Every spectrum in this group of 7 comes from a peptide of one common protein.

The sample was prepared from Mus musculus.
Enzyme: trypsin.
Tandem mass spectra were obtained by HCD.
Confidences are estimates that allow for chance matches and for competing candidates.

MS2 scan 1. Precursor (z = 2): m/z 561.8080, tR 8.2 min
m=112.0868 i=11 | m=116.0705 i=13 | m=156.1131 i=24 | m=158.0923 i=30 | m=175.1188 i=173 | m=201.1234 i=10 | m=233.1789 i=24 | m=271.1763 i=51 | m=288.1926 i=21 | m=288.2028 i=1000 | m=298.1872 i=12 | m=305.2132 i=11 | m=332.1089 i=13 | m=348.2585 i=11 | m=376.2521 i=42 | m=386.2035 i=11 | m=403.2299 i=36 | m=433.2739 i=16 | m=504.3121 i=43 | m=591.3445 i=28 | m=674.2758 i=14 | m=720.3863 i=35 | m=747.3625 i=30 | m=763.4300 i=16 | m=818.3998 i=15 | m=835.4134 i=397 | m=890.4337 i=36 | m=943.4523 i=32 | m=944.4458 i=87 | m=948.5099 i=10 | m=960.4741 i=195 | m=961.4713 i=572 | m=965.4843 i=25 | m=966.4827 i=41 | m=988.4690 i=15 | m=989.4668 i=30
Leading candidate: [+304.2071]-AGASEDIR (confidence 99%)
Explained peaks: 112.0868 [imm(R-NH3)], 158.0923 [y1-NH3], 175.1188 [y1], 271.1763 [y2-NH3], 288.2028 [y2], 305.2132 [intact tag], 332.1089 [internal-SED], 348.2585 [a1], 376.2521 [b1], 386.2035 [y3-NH3], 403.2299 [y3], 433.2739 [b2], 504.3121 [b3], 591.3445 [b4], 720.3863 [b5], 747.3625 [y7], 835.4134 [b6], 948.5099 [b7]

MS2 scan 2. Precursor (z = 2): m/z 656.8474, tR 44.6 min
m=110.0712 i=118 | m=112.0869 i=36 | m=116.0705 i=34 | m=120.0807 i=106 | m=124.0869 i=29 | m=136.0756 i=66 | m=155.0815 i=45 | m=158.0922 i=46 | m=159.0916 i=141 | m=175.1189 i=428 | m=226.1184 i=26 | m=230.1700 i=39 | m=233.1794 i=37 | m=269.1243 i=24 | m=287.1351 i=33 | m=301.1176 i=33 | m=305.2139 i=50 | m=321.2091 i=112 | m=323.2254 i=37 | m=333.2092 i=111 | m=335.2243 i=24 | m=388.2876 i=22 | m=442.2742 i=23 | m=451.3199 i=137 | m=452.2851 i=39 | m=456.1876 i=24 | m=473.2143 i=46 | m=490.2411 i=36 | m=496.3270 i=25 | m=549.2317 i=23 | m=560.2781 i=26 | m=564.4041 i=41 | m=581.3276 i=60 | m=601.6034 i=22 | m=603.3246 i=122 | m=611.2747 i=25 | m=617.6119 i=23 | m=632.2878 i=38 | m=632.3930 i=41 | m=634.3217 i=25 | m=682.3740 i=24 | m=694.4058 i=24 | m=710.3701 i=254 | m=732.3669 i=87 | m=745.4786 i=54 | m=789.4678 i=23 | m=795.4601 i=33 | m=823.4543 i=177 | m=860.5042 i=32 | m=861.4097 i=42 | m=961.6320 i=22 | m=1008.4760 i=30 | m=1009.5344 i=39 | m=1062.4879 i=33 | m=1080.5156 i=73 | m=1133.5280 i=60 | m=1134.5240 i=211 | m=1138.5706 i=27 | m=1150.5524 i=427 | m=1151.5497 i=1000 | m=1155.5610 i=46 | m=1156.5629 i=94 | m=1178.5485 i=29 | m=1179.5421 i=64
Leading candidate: [+304.2071]-FEEIWER (confidence 99%)
Explained peaks: 112.0869 [imm(R-NH3)], 120.0807 [imm(F)], 158.0922 [y1-NH3], 159.0916 [imm(W)], 175.1189 [y1], 287.1351 [y2-NH3], 305.2139 [intact tag], 452.2851 [b1], 473.2143 [y3-NH3], 490.2411 [y3], 581.3276 [b2], 603.3246 [y4], 682.3740 [a3], 710.3701 [b3], 732.3669 [y5], 795.4601 [a4], 823.4543 [b4], 861.4097 [y6], 1009.5344 [b5], 1138.5706 [b6]

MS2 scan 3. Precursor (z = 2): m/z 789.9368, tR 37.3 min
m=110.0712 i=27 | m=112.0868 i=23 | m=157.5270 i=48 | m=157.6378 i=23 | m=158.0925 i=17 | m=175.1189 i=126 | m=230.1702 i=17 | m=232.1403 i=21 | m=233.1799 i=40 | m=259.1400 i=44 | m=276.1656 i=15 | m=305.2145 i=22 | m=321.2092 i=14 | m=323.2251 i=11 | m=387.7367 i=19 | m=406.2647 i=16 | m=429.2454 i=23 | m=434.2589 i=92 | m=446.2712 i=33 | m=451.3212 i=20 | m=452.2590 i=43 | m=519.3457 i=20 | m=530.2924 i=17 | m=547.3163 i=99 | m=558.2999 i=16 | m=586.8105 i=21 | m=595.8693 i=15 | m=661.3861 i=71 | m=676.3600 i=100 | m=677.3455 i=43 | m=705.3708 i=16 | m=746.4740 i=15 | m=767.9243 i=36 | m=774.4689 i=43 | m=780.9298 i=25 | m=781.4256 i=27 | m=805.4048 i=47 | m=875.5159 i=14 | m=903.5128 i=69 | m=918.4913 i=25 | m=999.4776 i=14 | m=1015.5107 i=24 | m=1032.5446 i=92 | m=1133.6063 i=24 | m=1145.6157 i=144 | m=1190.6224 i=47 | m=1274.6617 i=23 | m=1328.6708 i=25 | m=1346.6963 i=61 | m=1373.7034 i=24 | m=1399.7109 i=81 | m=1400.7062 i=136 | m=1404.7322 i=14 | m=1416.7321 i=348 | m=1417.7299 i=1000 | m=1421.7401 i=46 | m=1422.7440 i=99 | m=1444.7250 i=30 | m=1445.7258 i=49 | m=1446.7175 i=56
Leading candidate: [+304.2071]-ELNLEETGLTR (confidence 99%)
Explained peaks: 112.0868 [imm(R-NH3)], 158.0925 [y1-NH3], 175.1189 [y1], 259.1400 [y2-NH3], 276.1656 [y2], 305.2145 [intact tag], 406.2647 [a1], 429.2454 [y4-NH3], 434.2589 [b1], 446.2712 [y4], 519.3457 [a2], 530.2924 [y5-NH3], 547.3163 [y5], 661.3861 [b3], 676.3600 [y6], 746.4740 [a4], 774.4689 [b4], 780.9298 [parent-H2O 2+], 781.4256 [parent-NH3 2+], 805.4048 [y7], 875.5159 [a5], 903.5128 [b5], 918.4913 [y8], 1015.5107 [b6-NH3], 1032.5446 [b6], 1133.6063 [b7], 1145.6157 [y10], 1190.6224 [b8], 1404.7322 [b10]

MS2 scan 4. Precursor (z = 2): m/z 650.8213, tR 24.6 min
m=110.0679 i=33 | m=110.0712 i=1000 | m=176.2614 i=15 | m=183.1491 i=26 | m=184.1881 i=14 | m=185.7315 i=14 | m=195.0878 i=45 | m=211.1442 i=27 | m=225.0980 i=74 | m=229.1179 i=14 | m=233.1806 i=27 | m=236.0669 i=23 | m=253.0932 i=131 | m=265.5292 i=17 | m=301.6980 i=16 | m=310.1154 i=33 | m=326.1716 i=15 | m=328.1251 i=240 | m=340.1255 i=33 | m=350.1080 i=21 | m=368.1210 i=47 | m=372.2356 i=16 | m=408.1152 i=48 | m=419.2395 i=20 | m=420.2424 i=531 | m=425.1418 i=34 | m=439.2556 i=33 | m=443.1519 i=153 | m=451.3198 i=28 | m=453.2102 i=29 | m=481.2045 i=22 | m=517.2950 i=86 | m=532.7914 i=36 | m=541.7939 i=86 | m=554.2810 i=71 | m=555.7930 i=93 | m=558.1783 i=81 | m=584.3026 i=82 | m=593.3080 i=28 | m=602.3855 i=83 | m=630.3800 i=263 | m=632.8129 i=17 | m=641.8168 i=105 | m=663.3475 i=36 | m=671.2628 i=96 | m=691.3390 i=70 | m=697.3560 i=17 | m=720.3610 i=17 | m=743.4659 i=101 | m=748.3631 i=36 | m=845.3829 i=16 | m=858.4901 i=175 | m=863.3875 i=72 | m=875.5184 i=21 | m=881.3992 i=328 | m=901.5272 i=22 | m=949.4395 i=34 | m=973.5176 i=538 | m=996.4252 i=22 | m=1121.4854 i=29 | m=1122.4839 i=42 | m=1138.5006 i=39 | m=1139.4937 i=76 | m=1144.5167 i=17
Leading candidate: [+304.2071]-DPLLDDHGD (confidence 99%)
Explained peaks: 110.0712 [imm(H)], 183.1491 [internal-PL-CO], 195.0878 [internal-HG], 211.1442 [internal-PL], 225.0980 [internal-DH-CO], 229.1179 [internal-LD], 253.0932 [internal-DH], 310.1154 [y3-H2O], 328.1251 [y3], 368.1210 [internal-DDH], 420.2424 [b1], 425.1418 [y4-H2O], 439.2556 [internal-PLLD], 443.1519 [y4], 481.2045 [internal-LDDH], 517.2950 [b2], 554.2810 [internal-PLLDD], 555.7930 [b7 2+], 558.1783 [y5], 584.3026 [b8 2+], 602.3855 [a3], 630.3800 [b3], 641.8168 [parent-H2O 2+], 671.2628 [y6], 691.3390 [internal-PLLDDH], 743.4659 [b4], 858.4901 [b5], 863.3875 [y8-H2O], 881.3992 [y8], 973.5176 [b6]

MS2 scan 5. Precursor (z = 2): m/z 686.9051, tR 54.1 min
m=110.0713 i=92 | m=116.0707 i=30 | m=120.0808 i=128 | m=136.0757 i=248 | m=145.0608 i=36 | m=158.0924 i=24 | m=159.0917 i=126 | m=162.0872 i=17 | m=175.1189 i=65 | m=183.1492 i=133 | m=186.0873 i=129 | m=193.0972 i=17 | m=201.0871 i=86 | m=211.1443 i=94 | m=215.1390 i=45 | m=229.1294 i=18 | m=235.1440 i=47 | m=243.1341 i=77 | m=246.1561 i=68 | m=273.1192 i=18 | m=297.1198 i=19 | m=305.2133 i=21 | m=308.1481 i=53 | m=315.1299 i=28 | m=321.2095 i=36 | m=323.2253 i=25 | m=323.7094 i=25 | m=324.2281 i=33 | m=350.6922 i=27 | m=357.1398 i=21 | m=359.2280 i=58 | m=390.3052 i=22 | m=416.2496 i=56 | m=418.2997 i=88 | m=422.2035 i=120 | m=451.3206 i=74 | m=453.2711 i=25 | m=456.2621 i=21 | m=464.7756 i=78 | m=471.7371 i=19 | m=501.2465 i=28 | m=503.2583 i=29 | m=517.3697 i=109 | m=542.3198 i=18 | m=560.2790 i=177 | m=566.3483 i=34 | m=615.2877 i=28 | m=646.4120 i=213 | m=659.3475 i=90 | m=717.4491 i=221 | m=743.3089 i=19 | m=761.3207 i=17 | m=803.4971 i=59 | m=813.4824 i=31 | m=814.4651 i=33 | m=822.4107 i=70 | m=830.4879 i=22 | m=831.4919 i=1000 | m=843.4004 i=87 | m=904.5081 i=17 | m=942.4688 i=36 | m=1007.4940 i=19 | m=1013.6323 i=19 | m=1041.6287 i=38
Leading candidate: [+304.2071]-IVEANPLLEA (confidence 99%)
Explained peaks: 201.0871 [y2-H2O], 297.1198 [internal-EAN-H2O], 305.2133 [intact tag], 315.1299 [internal-EAN], 324.2281 [internal-PLL], 390.3052 [a1], 418.2997 [b1], 453.2711 [internal-PLLE], 517.3697 [b2], 542.3198 [y5], 646.4120 [b3], 717.4491 [b4], 803.4971 [a5], 813.4824 [b5-H2O], 814.4651 [b5-NH3], 831.4919 [b5], 1013.6323 [a7], 1041.6287 [b7]

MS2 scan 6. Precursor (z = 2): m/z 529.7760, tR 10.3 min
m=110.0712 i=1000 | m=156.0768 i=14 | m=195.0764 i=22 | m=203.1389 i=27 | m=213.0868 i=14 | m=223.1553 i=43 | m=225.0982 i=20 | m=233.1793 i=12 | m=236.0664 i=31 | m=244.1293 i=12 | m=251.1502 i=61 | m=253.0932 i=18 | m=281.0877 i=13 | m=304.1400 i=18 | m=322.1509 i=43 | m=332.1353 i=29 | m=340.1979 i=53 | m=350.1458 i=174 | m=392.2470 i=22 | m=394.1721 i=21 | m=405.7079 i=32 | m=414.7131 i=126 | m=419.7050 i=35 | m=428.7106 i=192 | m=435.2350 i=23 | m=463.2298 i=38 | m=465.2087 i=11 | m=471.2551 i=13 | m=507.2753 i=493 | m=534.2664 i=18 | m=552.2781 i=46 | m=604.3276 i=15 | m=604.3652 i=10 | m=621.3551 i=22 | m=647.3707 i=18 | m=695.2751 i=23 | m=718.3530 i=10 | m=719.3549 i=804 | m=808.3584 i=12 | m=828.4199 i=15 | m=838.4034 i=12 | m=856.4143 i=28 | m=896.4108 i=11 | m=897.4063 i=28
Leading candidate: [+304.2071]-SDPDHLA (confidence 95%)
Explained peaks: 110.0712 [imm(H)], 203.1389 [y2], 213.0868 [internal-DP], 223.1553 [internal-HL-CO], 225.0982 [internal-DH-CO], 251.1502 [internal-HL], 253.0932 [internal-DH], 340.1979 [y3], 350.1458 [internal-PDH], 392.2470 [b1], 419.7050 [b5-H2O 2+], 428.7106 [b5 2+], 463.2298 [internal-PDHL], 507.2753 [b2], 534.2664 [y5-H2O], 552.2781 [y5], 604.3276 [b3], 719.3549 [b4], 828.4199 [a5], 838.4034 [b5-H2O], 856.4143 [b5]

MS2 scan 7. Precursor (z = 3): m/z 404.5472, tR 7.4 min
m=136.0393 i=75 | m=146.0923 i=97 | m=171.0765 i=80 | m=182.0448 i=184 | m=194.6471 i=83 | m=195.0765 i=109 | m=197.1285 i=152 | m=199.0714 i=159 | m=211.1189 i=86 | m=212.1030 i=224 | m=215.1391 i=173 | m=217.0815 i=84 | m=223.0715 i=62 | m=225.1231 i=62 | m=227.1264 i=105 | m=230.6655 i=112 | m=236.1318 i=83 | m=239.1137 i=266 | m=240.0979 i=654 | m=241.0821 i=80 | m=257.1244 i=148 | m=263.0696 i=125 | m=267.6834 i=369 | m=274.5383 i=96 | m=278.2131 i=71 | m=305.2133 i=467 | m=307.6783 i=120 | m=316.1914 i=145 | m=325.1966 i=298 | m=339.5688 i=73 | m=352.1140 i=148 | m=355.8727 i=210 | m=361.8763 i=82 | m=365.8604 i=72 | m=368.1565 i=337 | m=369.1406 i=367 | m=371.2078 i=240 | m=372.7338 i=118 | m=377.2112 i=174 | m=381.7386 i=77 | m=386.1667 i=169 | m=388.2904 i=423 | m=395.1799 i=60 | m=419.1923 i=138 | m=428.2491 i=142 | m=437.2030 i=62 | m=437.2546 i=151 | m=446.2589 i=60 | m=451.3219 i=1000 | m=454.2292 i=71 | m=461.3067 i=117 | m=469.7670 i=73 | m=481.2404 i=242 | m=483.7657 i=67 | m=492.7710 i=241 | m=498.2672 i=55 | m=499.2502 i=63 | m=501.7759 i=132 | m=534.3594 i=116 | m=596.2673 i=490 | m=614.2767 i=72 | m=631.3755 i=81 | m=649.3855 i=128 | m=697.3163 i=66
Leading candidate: QQEIDM[+15.9949]K[+304.2071] (confidence 99%)
Explained peaks: 239.1137 [b2-H2O], 240.0979 [b2-NH3], 257.1244 [b2], 305.2133 [intact tag], 368.1565 [b3-H2O], 369.1406 [b3-NH3], 386.1667 [b3], 451.3219 [y1], 481.2404 [b4-H2O], 499.2502 [b4], 534.3594 [y2-CH4SO], 596.2673 [b5-H2O], 614.2767 [b5], 649.3855 [y3-CH4SO], 697.3163 [b6-CH4SO]

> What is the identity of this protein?
Unconventional myosin-VI (Myo6, Q64331).

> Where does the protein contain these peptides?
IVEANPLLEA (182-191), AGASEDIR (253-260), DPLLDDHGD (308-316), SDPDHLA (772-778), QQEIDMK (1136-1142), ELNLEETGLTR (1205-1215), FEEIWER (1226-1232).

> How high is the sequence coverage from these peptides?
59 of 1262 residues (5%).